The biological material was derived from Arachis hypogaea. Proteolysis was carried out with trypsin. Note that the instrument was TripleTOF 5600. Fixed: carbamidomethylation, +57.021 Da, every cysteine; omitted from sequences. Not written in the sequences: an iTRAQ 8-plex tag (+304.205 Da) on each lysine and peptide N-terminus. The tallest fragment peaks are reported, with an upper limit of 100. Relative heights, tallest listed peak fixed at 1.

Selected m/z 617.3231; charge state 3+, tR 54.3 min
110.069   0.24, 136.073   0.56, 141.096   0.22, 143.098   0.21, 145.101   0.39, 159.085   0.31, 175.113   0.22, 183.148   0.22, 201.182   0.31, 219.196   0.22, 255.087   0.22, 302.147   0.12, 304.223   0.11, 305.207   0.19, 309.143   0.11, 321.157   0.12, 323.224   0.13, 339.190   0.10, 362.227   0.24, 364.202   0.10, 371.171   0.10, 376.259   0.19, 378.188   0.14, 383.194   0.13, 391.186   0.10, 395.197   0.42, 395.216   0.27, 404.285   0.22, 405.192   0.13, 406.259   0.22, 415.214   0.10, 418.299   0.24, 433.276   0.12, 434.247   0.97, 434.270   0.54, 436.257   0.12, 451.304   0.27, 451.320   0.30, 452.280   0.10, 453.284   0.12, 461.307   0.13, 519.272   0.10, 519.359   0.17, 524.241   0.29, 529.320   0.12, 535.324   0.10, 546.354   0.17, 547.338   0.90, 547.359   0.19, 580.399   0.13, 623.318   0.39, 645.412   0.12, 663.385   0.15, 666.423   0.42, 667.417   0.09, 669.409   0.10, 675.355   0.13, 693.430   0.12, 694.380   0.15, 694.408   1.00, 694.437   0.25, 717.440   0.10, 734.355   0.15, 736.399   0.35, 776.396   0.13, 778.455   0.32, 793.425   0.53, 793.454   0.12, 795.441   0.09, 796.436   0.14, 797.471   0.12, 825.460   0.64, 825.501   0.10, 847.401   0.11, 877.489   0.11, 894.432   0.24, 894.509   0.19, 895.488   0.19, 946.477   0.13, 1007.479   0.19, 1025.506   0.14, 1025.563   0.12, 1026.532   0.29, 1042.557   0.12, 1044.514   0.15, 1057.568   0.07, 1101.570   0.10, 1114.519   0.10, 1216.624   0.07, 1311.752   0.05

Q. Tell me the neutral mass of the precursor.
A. 1848.947 Da; that is (m/z − 1.00728) times 3.

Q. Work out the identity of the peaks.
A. 395.20 y3 +GYR, 524.24 y4 +E, 623.32 y5 +V, 736.40 y6 +L, 793.43 y7 +G, 1025.51 y9 +MT, 434.25 b1 +E, 547.34 b2 +L, 694.41 b3 +F, 825.46 b4 +M, 321.16 y2-NH3, 776.40 y7-NH3, 1007.48 y9-H2O, 529.32 b2-H2O, 406.26 a1, 666.42 a3, 136.07 Y immonium

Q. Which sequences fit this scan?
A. ELFMMTGLVEGYR, 0.99